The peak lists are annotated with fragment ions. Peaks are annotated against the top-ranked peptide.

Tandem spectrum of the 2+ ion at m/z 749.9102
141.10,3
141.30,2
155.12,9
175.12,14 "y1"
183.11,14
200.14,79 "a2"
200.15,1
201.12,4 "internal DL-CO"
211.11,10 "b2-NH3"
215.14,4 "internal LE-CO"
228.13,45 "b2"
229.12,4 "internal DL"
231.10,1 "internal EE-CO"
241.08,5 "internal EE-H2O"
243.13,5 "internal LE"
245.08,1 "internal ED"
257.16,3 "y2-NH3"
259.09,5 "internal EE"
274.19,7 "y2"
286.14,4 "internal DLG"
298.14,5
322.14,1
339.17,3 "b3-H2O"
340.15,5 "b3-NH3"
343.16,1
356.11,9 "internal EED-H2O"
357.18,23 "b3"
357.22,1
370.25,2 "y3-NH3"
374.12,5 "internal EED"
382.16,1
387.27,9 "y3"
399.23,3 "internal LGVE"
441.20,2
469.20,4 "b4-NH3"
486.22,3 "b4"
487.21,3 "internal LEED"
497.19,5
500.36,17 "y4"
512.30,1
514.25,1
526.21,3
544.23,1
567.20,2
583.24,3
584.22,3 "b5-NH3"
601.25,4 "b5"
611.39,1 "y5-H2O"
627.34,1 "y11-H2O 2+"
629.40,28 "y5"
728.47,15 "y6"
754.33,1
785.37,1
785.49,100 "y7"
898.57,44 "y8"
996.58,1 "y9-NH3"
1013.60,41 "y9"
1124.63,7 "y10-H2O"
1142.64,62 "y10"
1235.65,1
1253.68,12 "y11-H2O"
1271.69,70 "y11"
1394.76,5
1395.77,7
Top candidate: NLEEDLGVELLVR
Reliability: 99%
Modified residues: none; Chemical formula: C65H111N17O23; Error: +1.3 ppm; Share of listed intensity explained: 90%; Backbone bonds with an ion: 11 of 12; Observed mass: 1497.806 Da; Stretches of unproven order: N1-L2

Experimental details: Sample details: organism: Bdellovibrio bacteriovorus; material: cells; extract: whole cell extract; method: Q Exactive, HCD, 120 min gradient. Protease used: trypsin. The technique used to fragment the peptides was HCD.